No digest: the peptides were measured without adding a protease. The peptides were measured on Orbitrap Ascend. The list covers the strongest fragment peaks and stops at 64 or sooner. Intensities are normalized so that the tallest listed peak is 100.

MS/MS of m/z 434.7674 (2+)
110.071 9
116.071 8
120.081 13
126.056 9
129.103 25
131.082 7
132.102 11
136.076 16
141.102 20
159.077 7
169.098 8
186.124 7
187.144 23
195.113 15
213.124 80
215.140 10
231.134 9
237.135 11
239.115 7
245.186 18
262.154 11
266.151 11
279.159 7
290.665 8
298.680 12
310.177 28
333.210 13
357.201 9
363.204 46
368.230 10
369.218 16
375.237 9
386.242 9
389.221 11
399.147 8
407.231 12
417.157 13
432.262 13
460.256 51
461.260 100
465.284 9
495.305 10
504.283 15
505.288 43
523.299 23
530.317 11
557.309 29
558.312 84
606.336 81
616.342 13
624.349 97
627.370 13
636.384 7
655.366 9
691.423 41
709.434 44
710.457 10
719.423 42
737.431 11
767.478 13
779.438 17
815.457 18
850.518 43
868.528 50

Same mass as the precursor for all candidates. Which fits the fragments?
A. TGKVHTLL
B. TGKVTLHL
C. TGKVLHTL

Answer: A

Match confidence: 0.99
Fragment ions: 110.071 = Imm-H, 131.082 = a(2), 132.102 = y(1), 159.077 = b(2), 245.186 = y(2), 262.154 = b(5)^2+, 368.230 = b(4)-H2O, 369.218 = b(7)^2+, 375.237 = y(7)-H2O^2+, 386.242 = b(4), 465.284 = y(4)-H2O, 495.305 = a(5), 505.288 = b(5)-H2O, 523.299 = b(5), 606.336 = b(6)-H2O, 624.349 = b(6), 709.434 = a(7), 710.457 = y(6), 719.423 = b(7)-H2O, 737.431 = b(7), 767.478 = y(7), 868.528 = prec